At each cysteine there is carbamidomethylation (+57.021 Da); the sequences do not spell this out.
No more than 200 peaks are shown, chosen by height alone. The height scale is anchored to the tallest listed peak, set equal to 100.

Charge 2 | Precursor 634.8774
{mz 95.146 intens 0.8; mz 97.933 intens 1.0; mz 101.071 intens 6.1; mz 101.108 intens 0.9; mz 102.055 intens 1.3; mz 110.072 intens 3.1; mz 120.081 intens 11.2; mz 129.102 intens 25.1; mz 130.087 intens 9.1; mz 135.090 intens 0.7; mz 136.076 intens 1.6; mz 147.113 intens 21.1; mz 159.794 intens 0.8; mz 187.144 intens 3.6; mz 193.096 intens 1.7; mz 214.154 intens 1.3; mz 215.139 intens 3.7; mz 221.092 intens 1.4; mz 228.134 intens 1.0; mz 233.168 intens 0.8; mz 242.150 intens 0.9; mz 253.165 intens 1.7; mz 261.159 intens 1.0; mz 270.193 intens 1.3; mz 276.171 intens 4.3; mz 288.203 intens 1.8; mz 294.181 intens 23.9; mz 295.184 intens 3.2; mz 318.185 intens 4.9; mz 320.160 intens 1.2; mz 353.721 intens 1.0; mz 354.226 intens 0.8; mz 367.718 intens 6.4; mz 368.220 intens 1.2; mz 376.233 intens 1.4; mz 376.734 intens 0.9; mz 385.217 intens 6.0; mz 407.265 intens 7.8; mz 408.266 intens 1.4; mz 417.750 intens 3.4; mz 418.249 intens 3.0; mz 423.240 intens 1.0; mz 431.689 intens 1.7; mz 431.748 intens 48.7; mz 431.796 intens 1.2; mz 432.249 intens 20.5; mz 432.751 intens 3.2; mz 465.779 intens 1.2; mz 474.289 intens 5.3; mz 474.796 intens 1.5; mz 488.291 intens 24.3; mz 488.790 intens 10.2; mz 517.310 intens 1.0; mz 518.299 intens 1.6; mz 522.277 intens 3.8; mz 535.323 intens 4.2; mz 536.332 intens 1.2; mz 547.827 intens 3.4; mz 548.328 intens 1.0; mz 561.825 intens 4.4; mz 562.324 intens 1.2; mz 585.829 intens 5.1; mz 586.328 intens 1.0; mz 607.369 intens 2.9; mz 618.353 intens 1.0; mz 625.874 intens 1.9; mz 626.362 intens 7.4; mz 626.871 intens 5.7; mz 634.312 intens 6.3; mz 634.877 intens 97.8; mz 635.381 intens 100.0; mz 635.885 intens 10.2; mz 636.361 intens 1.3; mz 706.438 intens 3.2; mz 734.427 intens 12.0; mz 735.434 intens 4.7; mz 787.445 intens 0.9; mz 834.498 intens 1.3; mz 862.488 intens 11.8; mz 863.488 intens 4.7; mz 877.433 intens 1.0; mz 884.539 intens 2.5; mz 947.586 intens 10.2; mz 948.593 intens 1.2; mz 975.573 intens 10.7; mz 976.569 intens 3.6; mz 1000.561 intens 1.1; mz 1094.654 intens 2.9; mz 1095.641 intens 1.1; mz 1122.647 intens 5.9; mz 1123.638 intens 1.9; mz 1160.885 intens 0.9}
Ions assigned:
* 147.113 = y_1
* 294.181 = y_2
* 407.265 = y_3
* 535.323 = y_4
* 884.539 = y_7
* 270.193 = b_2
* 385.217 = b_3
* 522.277 = b_4
* 318.185 = b_5²⁺
* 734.427 = b_6
* 367.718 = b_6²⁺
* 862.488 = b_7
* 431.748 = b_7²⁺
* 975.573 = b_8
* 488.291 = b_8²⁺
* 1122.647 = b_9
* 561.825 = b_9²⁺
* 129.102 = y_1-H2O
* 130.087 = y_1-NH3
* 276.171 = y_2-H2O
* 517.310 = y_4-H2O
* 518.299 = y_4-NH3
* 253.165 = b_2-NH3
* 706.438 = a_6
* 834.498 = a_7
* 625.874 = precursor-H2O²⁺
* 626.362 = precursor-NH3²⁺
* 634.877 = precursor²⁺
* 214.154 = int. QL-CO
* 228.134 = int. VQ
* 242.150 = int. QL
* 261.159 = int. LF
* 101.071 = Imm-Q
* 101.108 = Imm-K
* 110.072 = Imm-H
* 120.081 = Imm-F
* 295.184 = y_2 isotope
* 368.220 = b_6²⁺ isotope
* 408.266 = y_3 isotope
* 432.249 = b_7²⁺ isotope
* 432.751 = b_7²⁺ 2nd isotope
* 488.790 = b_8²⁺ isotope
* 562.324 = b_9²⁺ isotope
* 635.381 = precursor²⁺ isotope
* 635.885 = precursor²⁺ 2nd isotope
* 735.434 = b_6 isotope
* 863.488 = b_7 isotope
* 976.569 = b_8 isotope
Possible peptides:
1) LRDHLVQLFK: firm, 99%
Calculated monoisotopic mass: 1267.7401 Da | Precursor error: +0.1 ppm | Bonds covered: 8 of 9 | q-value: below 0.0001 | Protein's organism: Nematostella vectensis | Neutral mass: 1267.740 Da

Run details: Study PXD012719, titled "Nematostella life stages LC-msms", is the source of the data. The origin of the sample is Nematostella vectensis. Protease: trypsin. Setup: Q Exactive, HCD.